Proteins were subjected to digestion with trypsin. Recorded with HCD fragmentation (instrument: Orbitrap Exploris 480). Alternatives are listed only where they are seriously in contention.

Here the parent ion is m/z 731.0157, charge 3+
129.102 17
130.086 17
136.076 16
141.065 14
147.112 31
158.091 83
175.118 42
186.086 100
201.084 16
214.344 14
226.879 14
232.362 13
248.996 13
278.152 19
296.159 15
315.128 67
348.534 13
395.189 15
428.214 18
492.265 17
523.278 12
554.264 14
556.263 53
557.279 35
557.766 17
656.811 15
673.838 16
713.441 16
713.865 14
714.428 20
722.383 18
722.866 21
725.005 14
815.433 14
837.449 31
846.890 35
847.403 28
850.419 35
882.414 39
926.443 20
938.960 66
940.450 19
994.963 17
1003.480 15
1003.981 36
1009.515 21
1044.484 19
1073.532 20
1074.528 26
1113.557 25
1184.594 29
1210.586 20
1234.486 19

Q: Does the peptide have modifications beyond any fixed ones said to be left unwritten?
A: Yes, the following: oxidation on M16.

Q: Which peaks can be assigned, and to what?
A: y1+ = 175.118, y4+ = 556.263, y7+ = 926.443, y8+ = 1073.532, y9+ = 1210.586, y13++ = 846.890, y14++ = 882.414, y15++ = 938.960, y16++ = 1003.480, b2+ = 186.086, b3+ = 315.128, b4+ = 428.214, b16++ = 940.450, y4-CH4SO+ = 492.265, y8-CH4SO+ = 1009.515, y14-CH4SO++ = 850.419, y16-NH3++ = 994.963, a2+ = 158.091, precursor-H2O+++ = 725.005, int(AE) = 201.084, immonium Y = 136.076, y16++ M+1 = 1003.981, y8+ M+1 = 1074.528

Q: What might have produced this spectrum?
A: NAELAAYFTHFELQPM(ox)HR
Reliability: near certain
Other possibilities: none

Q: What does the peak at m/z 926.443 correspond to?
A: m/z: 926.443 | Ion: y7+ | Description: the last 7 residues (ELQPMHR), charge 1+

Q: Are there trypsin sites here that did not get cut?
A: None.

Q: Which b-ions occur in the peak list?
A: b2, b3, b4 and b16.

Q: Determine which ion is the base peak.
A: The ion b2+ gives the peak at m/z 186.086; it corresponds to the first 2 residues (NA), charge 1+.